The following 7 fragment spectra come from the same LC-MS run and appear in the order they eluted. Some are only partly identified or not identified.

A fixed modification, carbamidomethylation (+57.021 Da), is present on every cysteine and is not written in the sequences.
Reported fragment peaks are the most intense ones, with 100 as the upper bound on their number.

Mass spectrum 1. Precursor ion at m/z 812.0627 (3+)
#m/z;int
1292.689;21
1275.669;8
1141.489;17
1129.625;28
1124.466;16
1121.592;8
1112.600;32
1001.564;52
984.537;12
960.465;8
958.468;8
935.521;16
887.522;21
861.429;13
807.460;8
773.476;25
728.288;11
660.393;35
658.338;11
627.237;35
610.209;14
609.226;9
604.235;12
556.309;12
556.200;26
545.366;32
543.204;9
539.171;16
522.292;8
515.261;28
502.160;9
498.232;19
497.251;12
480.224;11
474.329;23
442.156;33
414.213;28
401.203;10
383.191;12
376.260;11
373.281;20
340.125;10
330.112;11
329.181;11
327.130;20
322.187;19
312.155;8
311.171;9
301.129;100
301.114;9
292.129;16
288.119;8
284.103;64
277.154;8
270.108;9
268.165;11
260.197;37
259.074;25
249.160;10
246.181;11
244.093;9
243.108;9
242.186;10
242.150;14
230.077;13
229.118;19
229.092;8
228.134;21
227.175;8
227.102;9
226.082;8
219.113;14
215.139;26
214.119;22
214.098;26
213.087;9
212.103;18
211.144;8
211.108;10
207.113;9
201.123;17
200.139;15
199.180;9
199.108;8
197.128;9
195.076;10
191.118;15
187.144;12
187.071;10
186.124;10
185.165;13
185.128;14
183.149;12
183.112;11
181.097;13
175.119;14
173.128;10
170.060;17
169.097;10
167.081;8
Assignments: y2 +LK = 260.197 | y3 +L = 373.281 | y3++ = 187.144 | y4 +T = 474.329 | y5 +A = 545.366 | y6 +D = 660.393 | y7 +L = 773.476 | y8 +N = 887.522 | y9 +N = 1001.564 | y10 +Q = 1129.625 | y11 +Y = 1292.689 | b2 +WN = 301.129 | b3 +I = 414.213 | b4 +T = 515.261 | b10 = 1141.489 | y2-H2O = 242.186 | y6-NH3++ = 322.187 | y9-NH3 = 984.537 | y10-NH3 = 1112.600 | y10-H2O++ = 556.309 | y11-NH3 = 1275.669 | b2-NH3 = 284.103 | b4-H2O = 497.251 | b4-NH3 = 498.232 | b10-NH3 = 1124.466 | internal TP-H2O = 181.097 | internal DA = 187.071 | internal IT-H2O = 197.128 | internal TP = 199.108 | internal LL-CO = 199.180 | internal NI-CO = 200.139 | internal LD-CO = 201.123 | internal PN = 212.103 | internal IT = 215.139 | internal LL = 227.175 | internal NI = 228.134 | internal NN = 229.092 | internal LD = 229.118 | internal ND = 230.077 | internal QN = 243.108 | internal DAT-H2O = 270.108 | internal DAT = 288.119 | internal YQ = 292.129 | internal DNA = 301.114 | internal NIT-H2O = 311.171 | internal PND = 327.130 | internal NIT = 329.181 | internal LDAT = 401.203 | internal PNDD = 442.156 | internal PNDDN = 556.200 | internal PNDDNA = 627.237
Best hit: WNITPNDDNAYQNNLDATLLK isolated at M+1 (secure, 98%)
Share of listed intensity explained: 65%
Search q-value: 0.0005

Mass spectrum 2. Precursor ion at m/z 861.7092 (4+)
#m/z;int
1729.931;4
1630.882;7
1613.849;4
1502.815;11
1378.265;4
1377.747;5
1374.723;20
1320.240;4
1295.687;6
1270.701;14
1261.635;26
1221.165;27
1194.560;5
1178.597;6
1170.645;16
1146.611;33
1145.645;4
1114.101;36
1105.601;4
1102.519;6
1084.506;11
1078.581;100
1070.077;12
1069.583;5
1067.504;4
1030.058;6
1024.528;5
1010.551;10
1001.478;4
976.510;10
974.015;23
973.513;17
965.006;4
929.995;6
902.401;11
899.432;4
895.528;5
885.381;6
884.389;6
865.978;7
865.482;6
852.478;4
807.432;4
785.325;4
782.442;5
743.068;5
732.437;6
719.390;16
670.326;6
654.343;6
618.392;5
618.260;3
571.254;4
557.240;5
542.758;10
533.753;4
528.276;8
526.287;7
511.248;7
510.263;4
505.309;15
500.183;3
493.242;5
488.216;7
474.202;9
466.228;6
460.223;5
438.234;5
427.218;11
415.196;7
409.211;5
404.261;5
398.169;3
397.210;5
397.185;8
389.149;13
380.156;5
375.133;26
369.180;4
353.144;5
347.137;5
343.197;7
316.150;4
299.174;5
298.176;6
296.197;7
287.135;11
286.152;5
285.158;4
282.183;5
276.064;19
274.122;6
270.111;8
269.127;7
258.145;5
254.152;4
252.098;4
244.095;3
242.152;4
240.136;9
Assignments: y3 +TKR = 404.261 | y4 +T = 505.309 | y5 +I = 618.392 | y6 +N = 732.437 | y8 +DE = 976.510 | y10 +GL = 1146.611 | y11 +D = 1261.635 | y12 +I = 1374.723 | y13 +K = 1502.815 | y14 +Q = 1630.882 | y15 +V = 1729.931 | y15++ = 865.482 | y16++ +E = 929.995 | y17++ +S = 973.513 | y18++ +L = 1030.058 | y19++ +P = 1078.581 | y19+++ = 719.390 | y20++ +A = 1114.101 | y20+++ = 743.068 | y21++ +L = 1170.645 | y22++ +T = 1221.165 | y23++ +V = 1270.701 | y24++ +V = 1320.240 | y25++ +D = 1377.747 | b3 +GQT = 287.135 | b4 +Q = 415.196 | b5 +I = 528.276 | b8 +CDV = 902.401 | b9 +V = 1001.478 | b10 +T = 1102.519 | y14-NH3 = 1613.849 | y14-NH3++ = 807.432 | y17-NH3++ = 965.006 | y19-H2O++ = 1069.583 | y19-NH3++ = 1070.077 | b3-H2O = 269.127 | b3-NH3 = 270.111 | b4-H2O = 397.185 | b4-NH3 = 398.169 | b5-H2O = 510.263 | b5-NH3 = 511.248 | b7-H2O = 785.325 | b8-H2O = 884.389 | b8-NH3 = 885.381 | b10-H2O = 1084.506 | internal QI = 242.152 | internal EN = 244.095 | internal IC = 274.122 | internal CD = 276.064 | internal LAP = 282.183 | internal PLS = 298.176 | internal SEV = 316.150 | internal TQI = 343.197 | internal CDV = 375.133 | internal ICD = 389.149 | internal PLSE = 427.218 | internal CDVV = 474.202 | internal ICDV = 488.216 | internal PLSEV = 526.287 | internal PLSEVQ = 654.343 | y15++ 13C = 865.978 | y17++ 13C = 974.015
Best hit: GQTQICDVVTLAPLSEVQKIDGLDENITTKR isolated at M+2 (secure, 99%)
Share of listed intensity explained: 78%
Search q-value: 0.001

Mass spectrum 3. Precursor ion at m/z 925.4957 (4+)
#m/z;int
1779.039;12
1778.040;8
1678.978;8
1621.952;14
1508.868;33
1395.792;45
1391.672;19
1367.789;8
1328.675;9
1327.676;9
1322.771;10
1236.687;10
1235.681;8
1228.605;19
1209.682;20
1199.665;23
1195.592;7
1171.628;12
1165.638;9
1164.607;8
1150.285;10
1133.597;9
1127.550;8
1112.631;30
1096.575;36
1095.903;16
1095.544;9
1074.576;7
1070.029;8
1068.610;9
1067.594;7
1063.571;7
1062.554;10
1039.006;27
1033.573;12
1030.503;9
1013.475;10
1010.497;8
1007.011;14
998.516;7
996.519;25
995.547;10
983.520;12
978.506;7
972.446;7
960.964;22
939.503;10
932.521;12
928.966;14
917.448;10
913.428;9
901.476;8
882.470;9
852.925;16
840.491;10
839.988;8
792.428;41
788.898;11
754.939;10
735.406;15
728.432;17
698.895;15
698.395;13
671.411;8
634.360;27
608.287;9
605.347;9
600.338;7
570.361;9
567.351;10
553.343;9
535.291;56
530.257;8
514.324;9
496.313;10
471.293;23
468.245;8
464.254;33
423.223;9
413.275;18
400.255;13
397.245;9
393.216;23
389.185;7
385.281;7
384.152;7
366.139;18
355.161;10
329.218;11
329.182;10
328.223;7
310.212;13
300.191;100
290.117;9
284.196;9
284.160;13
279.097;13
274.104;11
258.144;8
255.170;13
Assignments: y3 +M[Oxidation]VK = 393.216 | y4 +A = 464.254 | y5 +A = 535.291 | y6 +V = 634.360 | y7 +T = 735.406 | y8 +G = 792.428 | y9 +F = 939.503 | y10 +G = 996.519 | y12 +MT = 1228.605 | y13 +Y = 1391.672 | y15++ +GK = 788.898 | y17++ +GA = 852.925 | y18++ +E = 917.448 | y19++ +S = 960.964 | y20++ +V = 1010.497 | y21++ +G = 1039.006 | y22++ +L = 1095.544 | y32+++ = 1095.903 | y33+++ +L = 1133.597 | b3 +SVL = 300.191 | b4 +L = 413.275 | b5 +T = 514.324 | b10 = 1112.631 | b11 +S = 1199.665 | b11++ = 600.338 | b13 +PV = 1395.792 | b13++ = 698.395 | b14 +I = 1508.868 | b14++ = 754.939 | b15 +L = 1621.952 | b16 +G = 1678.978 | b16++ = 839.988 | b17 +V = 1778.040 | b24++ = 1235.681 | y3-CH4SO = 329.218 | y4-CH4SO = 400.255 | y5-CH4SO = 471.293 | y6-CH4SO = 570.361 | y7-CH4SO = 671.411 | y8-CH4SO = 728.432 | y10-CH4SO = 932.521 | y10-H2O = 978.506 | y11-CH4SO = 1033.573 | y12-CH4SO = 1164.607 | y13-CH4SO = 1327.676 | y19-CH4SO++ = 928.966 | y21-CH4SO++ = 1007.011 | y21-NH3++ = 1030.503 | b5-H2O = 496.313 | b6-H2O = 567.351 | a4 = 385.281 | a13 = 1367.789 | internal GTV = 258.144 | internal SEG = 274.104 | internal SPV = 284.160 | internal ILG = 284.196 | internal MTG = 290.117 | internal PVI = 310.212 | internal LLT = 328.223 | internal GTVA = 329.182 | internal VAAM[Oxidation] = 389.185 | internal SPVI = 397.245 | b13++ 13C = 698.895 | b16++ 13C = 840.491 | y13-CH4SO 13C = 1328.675 | b17 13C = 1779.039
Best hit: SVLLTAEELRSPVILGVSEGAGKYMTGFGTVAAM[Oxidation]VK isolated at M+1 (secure, 99%)
Share of listed intensity explained: 75%
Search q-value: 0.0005

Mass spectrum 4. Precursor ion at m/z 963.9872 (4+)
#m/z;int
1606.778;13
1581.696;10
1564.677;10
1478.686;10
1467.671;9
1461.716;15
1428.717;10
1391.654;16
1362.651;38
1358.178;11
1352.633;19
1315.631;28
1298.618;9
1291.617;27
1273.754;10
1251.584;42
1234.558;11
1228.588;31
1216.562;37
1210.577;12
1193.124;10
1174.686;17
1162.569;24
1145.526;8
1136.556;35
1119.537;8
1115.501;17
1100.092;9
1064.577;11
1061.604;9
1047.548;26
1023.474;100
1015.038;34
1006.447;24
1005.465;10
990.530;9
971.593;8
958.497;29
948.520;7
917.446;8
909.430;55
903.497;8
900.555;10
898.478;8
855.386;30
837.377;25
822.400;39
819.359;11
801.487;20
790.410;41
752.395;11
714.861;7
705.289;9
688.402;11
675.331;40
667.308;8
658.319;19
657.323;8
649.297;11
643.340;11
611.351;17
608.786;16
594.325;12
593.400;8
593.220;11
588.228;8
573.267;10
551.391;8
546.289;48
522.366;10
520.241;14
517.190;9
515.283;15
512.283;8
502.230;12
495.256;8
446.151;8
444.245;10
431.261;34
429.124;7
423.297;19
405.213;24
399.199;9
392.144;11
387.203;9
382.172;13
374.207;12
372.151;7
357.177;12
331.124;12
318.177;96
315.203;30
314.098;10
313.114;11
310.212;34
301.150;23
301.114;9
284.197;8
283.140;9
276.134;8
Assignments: y3 +NGK = 318.177 | y4 +I = 431.261 | y5 +D = 546.289 | y6 +E = 675.331 | y7 +F = 822.400 | y8 +S = 909.430 | y9 +N = 1023.474 | y10 +I = 1136.556 | y11 +D = 1251.584 | y12 +T = 1352.633 | y14 +DN = 1581.696 | b3 +EKF = 405.213 | b4 +D = 520.241 | b5 +F = 667.308 | b7 +ST = 855.386 | b9 +PY = 1115.501 | b10 +I = 1228.588 | b11 +Y = 1391.654 | b12 +S = 1478.686 | b13 +K = 1606.778 | b16++ +PVL = 958.497 | b17++ +I = 1015.038 | b18++ +V = 1064.577 | b19++ +A = 1100.092 | b21++ +AD = 1193.124 | b24++ +NTD = 1358.178 | y3-NH3 = 301.150 | y6-H2O = 657.323 | y9-H2O = 1005.465 | y9-NH3 = 1006.447 | y10-NH3 = 1119.537 | y11-NH3 = 1234.558 | y14-NH3 = 1564.677 | b3-H2O = 387.203 | b4-H2O = 502.230 | b5-H2O = 649.297 | b7-H2O = 837.377 | b10-H2O = 1210.577 | internal IVA = 284.197 | internal ADN = 301.114 | internal PVL = 310.212 | internal DNT-H2O = 313.114 | internal DNT = 331.124 | internal VAAD = 357.177 | internal AADN = 372.151 | internal PYI = 374.207 | internal FED = 392.144 | internal PVLI = 423.297 | internal DNTD = 446.151 | internal PVLIV = 522.366 | internal PVLIVA = 593.400 | internal PYIYSK = 752.395
Best hit: EKFDFSTPYIYSKPVLIVAADNTDINSFEDINGK isolated at M+2 (secure, 98%)
Share of listed intensity explained: 63%
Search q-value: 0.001

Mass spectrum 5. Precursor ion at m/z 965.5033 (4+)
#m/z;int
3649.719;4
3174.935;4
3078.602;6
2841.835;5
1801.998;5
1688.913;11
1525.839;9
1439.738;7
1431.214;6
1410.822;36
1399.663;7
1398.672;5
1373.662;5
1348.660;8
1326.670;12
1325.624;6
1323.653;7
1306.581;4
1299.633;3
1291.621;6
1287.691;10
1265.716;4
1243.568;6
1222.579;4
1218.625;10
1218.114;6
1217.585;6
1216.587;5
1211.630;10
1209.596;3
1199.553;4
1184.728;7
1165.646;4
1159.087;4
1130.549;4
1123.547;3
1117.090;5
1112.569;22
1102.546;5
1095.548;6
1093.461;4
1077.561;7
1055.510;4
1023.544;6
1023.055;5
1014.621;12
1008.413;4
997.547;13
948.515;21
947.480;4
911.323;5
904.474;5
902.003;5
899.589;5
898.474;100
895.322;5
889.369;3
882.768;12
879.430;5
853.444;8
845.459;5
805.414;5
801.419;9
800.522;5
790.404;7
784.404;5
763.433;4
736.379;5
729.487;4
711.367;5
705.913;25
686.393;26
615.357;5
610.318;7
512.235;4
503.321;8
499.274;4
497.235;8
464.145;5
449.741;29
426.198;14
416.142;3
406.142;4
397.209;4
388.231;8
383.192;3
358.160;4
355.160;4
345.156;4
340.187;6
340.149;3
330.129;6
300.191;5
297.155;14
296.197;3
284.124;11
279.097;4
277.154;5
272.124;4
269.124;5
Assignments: y3 +VNR = 388.231 | y5 +NI = 615.357 | y6 +A = 686.393 | y7 +D = 801.419 | y8 +P = 898.474 | y8++ = 449.741 | y9 +V = 997.547 | y9++ = 499.274 | y10 +D = 1112.569 | y11 +V = 1211.630 | y12 +D = 1326.670 | y13 +I = 1439.738 | y25++ = 1431.214 | b7 = 711.367 | b24++ = 1323.653 | y7-NH3 = 784.404 | y10-NH3 = 1095.548 | internal AEA = 272.124 | internal PDA = 284.124 | internal PQA = 297.155 | internal DVD = 330.129 | internal VPDA = 383.192 | internal PQAE = 426.198 | internal PQAEA = 497.235 | internal PQAEAL = 610.318
Best hit: TIPQAEALTAALEKINEKM[Oxidation]DYAIDVDVPDANIVNR isolated at M+2 (probable, 90%)
Share of listed intensity explained: 42%
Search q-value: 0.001

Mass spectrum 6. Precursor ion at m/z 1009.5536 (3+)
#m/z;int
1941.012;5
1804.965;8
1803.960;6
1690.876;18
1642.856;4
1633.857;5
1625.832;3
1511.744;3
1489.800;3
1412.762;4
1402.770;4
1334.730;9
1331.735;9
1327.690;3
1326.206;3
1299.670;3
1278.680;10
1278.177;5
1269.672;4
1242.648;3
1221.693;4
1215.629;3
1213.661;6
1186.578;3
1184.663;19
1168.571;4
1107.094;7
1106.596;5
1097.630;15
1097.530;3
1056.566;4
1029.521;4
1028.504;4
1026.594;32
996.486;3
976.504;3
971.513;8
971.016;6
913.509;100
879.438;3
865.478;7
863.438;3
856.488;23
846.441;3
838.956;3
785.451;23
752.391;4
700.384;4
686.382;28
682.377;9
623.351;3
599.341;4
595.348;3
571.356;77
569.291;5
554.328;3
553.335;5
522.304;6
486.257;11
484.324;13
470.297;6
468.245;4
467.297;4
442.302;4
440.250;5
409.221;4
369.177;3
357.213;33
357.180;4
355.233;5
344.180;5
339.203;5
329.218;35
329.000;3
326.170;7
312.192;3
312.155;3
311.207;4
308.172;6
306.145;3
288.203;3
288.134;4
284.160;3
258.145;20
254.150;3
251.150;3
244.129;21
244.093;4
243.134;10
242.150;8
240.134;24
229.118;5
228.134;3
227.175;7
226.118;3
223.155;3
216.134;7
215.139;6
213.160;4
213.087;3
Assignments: y2 +IR = 288.203 | y4 +PV = 484.324 | y5 +S = 571.356 | y6 +D = 686.382 | y7 +V = 785.451 | y8 +A = 856.488 | y9 +G = 913.509 | y10 +I = 1026.594 | y11 +A = 1097.630 | y12 +S = 1184.663 | y13 +F = 1331.735 | y14 +A = 1402.770 | y15 +S = 1489.800 | y17 +GS = 1633.857 | y18 +G = 1690.876 | y19 +I = 1803.960 | y20 +H = 1941.012 | y20++ = 971.016 | y23++ +TGL = 1106.596 | y25++ +TI = 1213.661 | y26++ +E = 1278.177 | y27++ +L = 1334.730 | y29++ +GV = 1412.762 | b3 +ISG = 258.145 | b4 +V = 357.213 | b5 +L = 470.297 | b6 +E = 599.341 | b7 +T = 700.384 | b12 = 1221.693 | b22++ = 1056.566 | y4-NH3 = 467.297 | y5-NH3 = 554.328 | y26-NH3++ = 1269.672 | y27-NH3++ = 1326.206 | b3-H2O = 240.134 | b4-H2O = 339.203 | b7-H2O = 682.377 | a4 = 329.218 | a5 = 442.302 | internal VL = 213.160 | internal TI = 215.139 | internal LH-CO = 223.155 | internal SGV-H2O = 226.118 | internal IGG = 228.134 | internal AIG = 242.150 | internal LE = 243.134 | internal SGV = 244.129 | internal LH = 251.150 | internal SPV = 284.160 | internal SAF-H2O = 288.134 | internal SAF = 306.145 | internal GLH = 308.172 | internal LET-H2O = 326.170 | internal LET = 344.180 | internal TGLH = 409.221 | y20++ 13C = 971.513 | y23++ 13C = 1107.094 | y26++ 13C = 1278.680 | y19 13C = 1804.965
Best hit: ISGVLETITGLHIGGSSAFSAIGAVDSPVIR isolated at M+2 (secure, 99%)
Share of listed intensity explained: 81%
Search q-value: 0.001

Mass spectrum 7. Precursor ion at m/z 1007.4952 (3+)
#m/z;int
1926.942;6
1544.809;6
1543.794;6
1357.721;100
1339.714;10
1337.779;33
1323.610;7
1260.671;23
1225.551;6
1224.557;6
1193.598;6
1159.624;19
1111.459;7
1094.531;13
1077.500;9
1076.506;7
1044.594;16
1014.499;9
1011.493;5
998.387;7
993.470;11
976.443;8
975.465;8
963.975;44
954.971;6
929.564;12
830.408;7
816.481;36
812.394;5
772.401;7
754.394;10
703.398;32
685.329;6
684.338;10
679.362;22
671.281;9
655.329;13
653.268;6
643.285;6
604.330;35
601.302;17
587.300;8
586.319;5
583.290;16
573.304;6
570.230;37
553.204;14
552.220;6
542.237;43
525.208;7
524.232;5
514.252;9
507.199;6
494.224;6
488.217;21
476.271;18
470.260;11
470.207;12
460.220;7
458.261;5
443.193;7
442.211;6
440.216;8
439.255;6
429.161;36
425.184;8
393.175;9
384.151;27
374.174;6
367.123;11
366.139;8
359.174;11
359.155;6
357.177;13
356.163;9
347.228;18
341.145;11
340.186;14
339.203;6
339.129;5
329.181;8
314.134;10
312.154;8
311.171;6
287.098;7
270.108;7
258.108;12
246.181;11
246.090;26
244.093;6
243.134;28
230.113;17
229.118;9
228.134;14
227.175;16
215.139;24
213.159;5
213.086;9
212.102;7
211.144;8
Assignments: y2 +VK = 246.181 | y3 +T = 347.228 | y4 +E = 476.271 | y5 +Q = 604.330 | y6 +V = 703.398 | y7 +L = 816.481 | y8 +I = 929.564 | y9 +D = 1044.594 | y10 +D = 1159.624 | y11 +T = 1260.671 | y12 +P = 1357.721 | y12++ = 679.362 | y13 +W = 1543.794 | y13++ = 772.401 | y17 = 1926.942 | y17++ = 963.975 | y18++ +T = 1014.499 | b2 +EL = 243.134 | b3 +M = 374.174 | b4 +N = 488.217 | b5 +I = 601.302 | b7 +TQ = 830.408 | b8 +Y = 993.470 | y4-H2O = 458.261 | y5-H2O = 586.319 | y5-NH3 = 587.300 | y12-H2O = 1339.714 | y17-H2O++ = 954.971 | b3-H2O = 356.163 | b4-H2O = 470.207 | b5-H2O = 583.290 | b6-H2O = 684.338 | b7-H2O = 812.394 | b8-H2O = 975.465 | b8-NH3 = 976.443 | b9-H2O = 1076.506 | b9-NH3 = 1077.500 | a2 = 215.139 | a4 = 460.220 | a5 = 573.304 | internal TQ-H2O = 212.102 | internal PN[Deamidated] = 213.086 | internal LV = 213.159 | internal IL = 227.175 | internal NI = 228.134 | internal DI = 229.118 | internal TQ = 230.113 | internal MN = 246.090 | internal QE = 258.108 | internal PN[Deamidated]G = 270.108 | internal N[Deamidated]GN = 287.098 | internal NIT-H2O = 311.171 | internal TPN[Deamidated] = 314.134 | internal NIT = 329.181 | internal QET-H2O = 341.145 | internal VQE = 357.177 | internal QET = 359.155 | internal LMN = 359.174 | internal PN[Deamidated]GN = 384.151 | internal TQY = 393.175 | internal PTDD = 429.161 | internal LVQE = 470.260 | internal TQYT = 494.224 | internal PN[Deamidated]GNW = 570.230 | internal PTDDIL = 655.329 | y13 13C = 1544.809
Best hit: ELMNITQYTPN[Deamidated]GNWPTDDILVQETVK (favoured, 80%); or ELMNITQYTPNGN[Deamidated]WPTDDILVQETVK (outside chance, 10%)

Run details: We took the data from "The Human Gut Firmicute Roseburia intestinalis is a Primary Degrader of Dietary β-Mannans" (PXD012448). The biological material was derived from Roseburia intestinalis L1-82. The study asks how the gut Firmicute Roseburia intestinalis degrades dietary β-mannans. Cultures grown on YCFA with glucose or acetylated galactoglucomannan (AcGGM) as sole carbon source were compared by label-free proteomics of gel-fractionated proteins. The sample: strain: L1-82; genome: PRJNA30005; medium: YCFA with 0.5% glucose; time: mid-exponential phase. Peptides were generated by digestion with trypsin. MS instrument: Q Exactive | fragmentation: HCD.